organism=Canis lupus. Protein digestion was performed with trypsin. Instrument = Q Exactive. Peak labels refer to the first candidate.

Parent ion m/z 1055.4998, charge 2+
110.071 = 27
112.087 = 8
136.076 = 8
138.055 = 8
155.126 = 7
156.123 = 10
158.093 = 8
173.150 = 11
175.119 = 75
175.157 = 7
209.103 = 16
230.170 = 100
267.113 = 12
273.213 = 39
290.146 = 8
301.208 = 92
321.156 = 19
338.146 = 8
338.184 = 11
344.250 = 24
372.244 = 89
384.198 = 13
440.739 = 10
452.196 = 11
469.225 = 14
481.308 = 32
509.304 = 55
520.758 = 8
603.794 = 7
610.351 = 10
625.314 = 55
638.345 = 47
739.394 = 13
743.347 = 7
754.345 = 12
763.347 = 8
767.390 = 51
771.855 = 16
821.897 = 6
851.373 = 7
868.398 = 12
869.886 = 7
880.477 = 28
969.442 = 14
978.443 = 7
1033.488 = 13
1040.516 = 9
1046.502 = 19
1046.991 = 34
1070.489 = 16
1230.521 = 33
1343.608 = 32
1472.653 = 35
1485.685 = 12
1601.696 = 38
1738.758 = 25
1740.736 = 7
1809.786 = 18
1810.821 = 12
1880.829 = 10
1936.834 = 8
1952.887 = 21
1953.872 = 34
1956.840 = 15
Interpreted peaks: 110.07 = immonium H | 112.09 = immonium R-NH3 | 136.08 = immonium Y | 158.09 = y1-NH3 | 175.12 = y1 | 209.10 = int(AH) | 230.17 = intact tag | 273.21 = a1 | 301.21 = b1 | 321.16 = y2-NH3 | 338.15 = int(AHE) | 338.18 = y2 | 344.25 = a2 | 372.24 = b2 | 452.20 = y3-NH3 | 469.23 = y3 | 481.31 = a3 | 509.30 = b3 | 610.35 = a4 | 625.31 = y5 | 638.35 = b4 | 739.39 = a5 | 743.35 = b11^2 | 754.35 = y6 | 763.35 = b12-NH3^2 | 767.39 = b5 | 771.86 = b12^2 | 851.37 = y7-NH3 | 868.40 = y7 | 869.89 = y14^2 | 880.48 = b6 | 969.44 = y8 | 1040.52 = b7 | 1046.50 = prec-H2O^2 | 1046.99 = prec-NH3^2 | 1070.49 = y9 | 1230.52 = y10 | 1343.61 = y11 | 1472.65 = y12 | 1485.69 = b11 | 1601.70 = y13 | 1738.76 = y14 | 1809.79 = y15
First choice: (+229.16)-AAHEEIC(+57.02)TTNEGVMYR, probability 0.99
Modifications: a TMT 6/10/11-plex tag on the N-terminus and carbamidomethylation on C7; Chemical formula: C85[13C]4H141N24[15N]O30S2; Theoretical neutral mass: 2108.9822 Da; Share of listed intensity explained: 84%; Cleavages seen: 15 of 15; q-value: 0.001